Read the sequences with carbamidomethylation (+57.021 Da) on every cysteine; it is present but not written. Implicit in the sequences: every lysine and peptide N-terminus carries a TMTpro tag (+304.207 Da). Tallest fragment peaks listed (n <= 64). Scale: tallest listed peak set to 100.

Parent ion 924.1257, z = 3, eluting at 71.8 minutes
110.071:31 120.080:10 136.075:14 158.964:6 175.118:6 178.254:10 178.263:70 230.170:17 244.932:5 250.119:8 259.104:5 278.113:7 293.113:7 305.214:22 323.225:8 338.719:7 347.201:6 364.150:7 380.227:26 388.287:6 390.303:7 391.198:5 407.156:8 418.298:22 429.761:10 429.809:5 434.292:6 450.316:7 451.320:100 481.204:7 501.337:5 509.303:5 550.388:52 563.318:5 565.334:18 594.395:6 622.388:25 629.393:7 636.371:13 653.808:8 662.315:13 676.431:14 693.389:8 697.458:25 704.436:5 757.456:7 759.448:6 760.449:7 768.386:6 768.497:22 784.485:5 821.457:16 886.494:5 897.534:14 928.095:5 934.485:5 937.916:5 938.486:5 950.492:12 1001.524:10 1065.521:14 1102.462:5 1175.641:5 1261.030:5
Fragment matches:
120.080: imm. F
136.075: imm. Y
250.119: int. NY-CO
259.104: int. SNG
278.113: int. NY
293.113: int. YE
305.214: cleaved tag
364.150: int. YEA
390.303: a1+
391.198: int. INY
407.156: int. NYE
418.298: b1+
434.292: y1-NH3+
451.320: y1+
501.337: b2-CH4SO+
550.388: y2+
565.334: b2+
629.393: b4-CH4SO+
636.371: b3+
693.389: b4+
697.458: y3+
757.456: b5-CH4SO+
768.497: y4+
821.457: b5+
886.494: b6-CH4SO+
897.534: y5+
950.492: b6+
1001.524: b7-CH4SO+
1065.521: b7+
Possible peptides:
#1 LM(ox)AGQEDSNGCINYEAFVK (confidence 99%)
Modifications: oxidation on M2
Monoisotopic mass: 2769.3599 Da
Explained intensity: 56%
Taxon: Mus musculus
Observed mass: 2769.355 Da
Order not fixed by the main ion series: S8-Y14

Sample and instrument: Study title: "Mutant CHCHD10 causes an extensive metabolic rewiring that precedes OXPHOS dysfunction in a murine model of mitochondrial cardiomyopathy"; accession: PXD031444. The sample derives from Mus musculus. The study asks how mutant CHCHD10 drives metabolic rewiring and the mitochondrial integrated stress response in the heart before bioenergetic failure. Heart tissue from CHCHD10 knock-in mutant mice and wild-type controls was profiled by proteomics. The sample: material: heart. The enzyme used for digestion was trypsin. The fragmentation method was HCD, and the measurements were made on Orbitrap Fusion Lumos.